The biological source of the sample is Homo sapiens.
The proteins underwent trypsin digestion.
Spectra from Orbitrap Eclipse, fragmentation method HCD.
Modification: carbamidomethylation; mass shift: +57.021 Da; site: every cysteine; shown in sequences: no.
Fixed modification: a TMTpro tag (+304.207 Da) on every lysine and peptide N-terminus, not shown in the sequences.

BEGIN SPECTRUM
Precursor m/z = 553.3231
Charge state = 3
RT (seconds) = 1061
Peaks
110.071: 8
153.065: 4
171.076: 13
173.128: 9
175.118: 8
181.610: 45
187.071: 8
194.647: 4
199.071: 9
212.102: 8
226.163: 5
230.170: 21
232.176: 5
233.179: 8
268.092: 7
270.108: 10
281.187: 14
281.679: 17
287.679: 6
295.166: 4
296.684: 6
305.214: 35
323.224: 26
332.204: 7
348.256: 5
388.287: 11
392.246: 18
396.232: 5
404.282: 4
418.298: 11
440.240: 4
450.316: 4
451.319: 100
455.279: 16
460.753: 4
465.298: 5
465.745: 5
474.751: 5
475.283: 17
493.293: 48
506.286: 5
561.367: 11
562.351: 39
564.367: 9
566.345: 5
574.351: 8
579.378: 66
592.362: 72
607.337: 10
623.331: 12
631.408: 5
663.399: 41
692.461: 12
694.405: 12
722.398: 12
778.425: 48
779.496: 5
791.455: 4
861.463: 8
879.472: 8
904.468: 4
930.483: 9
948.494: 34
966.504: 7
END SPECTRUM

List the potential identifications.
STVADTSIQK
ID confidence: 0.99
Other possibilities: none found

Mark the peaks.
- 187.071: int. AD
- 226.163: y1^2+
- 281.679: y2-NH3^2+
- 305.214: intact tag
- 392.246: b1
- 451.319: y1
- 465.298: a2
- 475.283: b2-H2O
- 493.293: b2
- 561.367: y2-H2O
- 562.351: y2-NH3
- 564.367: a3
- 574.351: b3-H2O
- 579.378: y2
- 592.362: b3
- 663.399: b4
- 692.461: y3
- 778.425: b5
- 779.496: y4
- 861.463: b6-H2O
- 879.472: b6
- 948.494: b7-H2O
- 966.504: b7

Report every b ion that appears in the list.
b1, b2, b3, b4, b5, b6 and b7.